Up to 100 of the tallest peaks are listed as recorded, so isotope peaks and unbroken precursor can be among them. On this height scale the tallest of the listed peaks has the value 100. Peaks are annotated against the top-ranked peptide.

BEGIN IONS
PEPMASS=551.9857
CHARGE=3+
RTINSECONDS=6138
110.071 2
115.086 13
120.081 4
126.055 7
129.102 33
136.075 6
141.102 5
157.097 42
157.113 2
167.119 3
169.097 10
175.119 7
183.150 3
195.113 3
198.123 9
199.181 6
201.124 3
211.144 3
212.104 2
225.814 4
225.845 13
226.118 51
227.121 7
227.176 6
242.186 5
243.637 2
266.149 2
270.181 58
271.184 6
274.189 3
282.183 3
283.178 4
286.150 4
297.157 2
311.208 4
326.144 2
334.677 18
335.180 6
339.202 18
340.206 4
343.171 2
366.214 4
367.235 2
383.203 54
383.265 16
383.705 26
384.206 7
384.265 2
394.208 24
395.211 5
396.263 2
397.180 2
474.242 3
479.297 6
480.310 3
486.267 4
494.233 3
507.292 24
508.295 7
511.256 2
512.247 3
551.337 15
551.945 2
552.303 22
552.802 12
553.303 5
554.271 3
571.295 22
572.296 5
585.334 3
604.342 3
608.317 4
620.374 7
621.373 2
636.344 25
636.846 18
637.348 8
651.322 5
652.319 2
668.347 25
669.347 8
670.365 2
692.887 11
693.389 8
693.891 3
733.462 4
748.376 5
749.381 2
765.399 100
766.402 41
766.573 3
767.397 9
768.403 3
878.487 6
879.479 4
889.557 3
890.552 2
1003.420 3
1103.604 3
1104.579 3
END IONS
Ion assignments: 175.119 y1, 474.242 y4, 571.295 y5, 286.150 y5++, 668.347 y6, 334.677 y6++, 765.399 y7, 383.203 y7++, 878.487 y8, 1103.604 y10, 636.344 y12++, 692.887 y13++, 157.097 b1, 270.181 b2, 383.265 b3, 889.557 b8, 343.171 y3-NH3, 554.271 y5-NH3, 651.322 y6-NH3, 748.376 y7-NH3, 129.102 a1, 242.186 a2, 141.102 int PA-CO, 167.119 int PP-CO, 169.097 int PA, 183.150 int LP-CO, 195.113 int PP, 198.123 int PQ-CO, 199.181 int IL-CO, 211.144 int LP, 212.104 int PN, 226.118 int PQ, 227.176 int IL, 266.149 int PAP, 282.183 int LPA, 297.157 int APQ, 326.144 int PNN, 339.202 int PQI, 394.208 int PAPQ, 397.180 int PNNA, 494.233 int PPNNA, 507.292 int PAPQI, 604.342 int PAPQIP, 227.121 int PQ 13C, 271.184 b2 13C, 335.180 y6++ 13C, 340.206 int PQI 13C, 383.705 y7++ 13C, 384.206 y7++ 13C2, 384.265 b3 13C, 395.211 int PAPQ 13C, 508.295 int PAPQI 13C, 572.296 y5 13C, 636.846 y12++ 13C, 637.348 y12++ 13C2, 652.319 y6-NH3 13C, 669.347 y6 13C, 693.389 y13++ 13C, 693.891 y13++ 13C2, 749.381 y7-NH3 13C, 766.402 y7 13C
Peptide call: [Carbamyl]-LILPAPQIPPPNNAR (high, 90%)
Mods: carbamylation on the N-terminus
Elemental formula: C75H124N22O20
Theoretical neutral mass: 1652.9362 Da
Error: -0.6 ppm
Intensity explained: 80%
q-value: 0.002
Protein match: AT-rich interactive domain-containing protein 2 (ARID2, Q68CP9)
Protein positions: 1077-1091
Organism: Homo sapiens
Neutral mass: 1652.935 Da
Order taken from the database: P4-A5, P6-Q7, N12-A14

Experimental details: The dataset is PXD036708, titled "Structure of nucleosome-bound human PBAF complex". The sample derives from Homo sapiens. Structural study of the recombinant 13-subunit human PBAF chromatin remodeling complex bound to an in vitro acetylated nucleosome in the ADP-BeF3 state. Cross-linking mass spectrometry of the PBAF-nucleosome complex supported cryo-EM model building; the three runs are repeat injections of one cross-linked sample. The sample: strain: Expi293F; material: purified recombinant PBAF complex bound to acetylated nucleosome; treatment: DSS cross-linking with ADP-BeF3. Proteins were cut into peptides with trypsin. MS2 spectra: HCD, acquired on Q Exactive.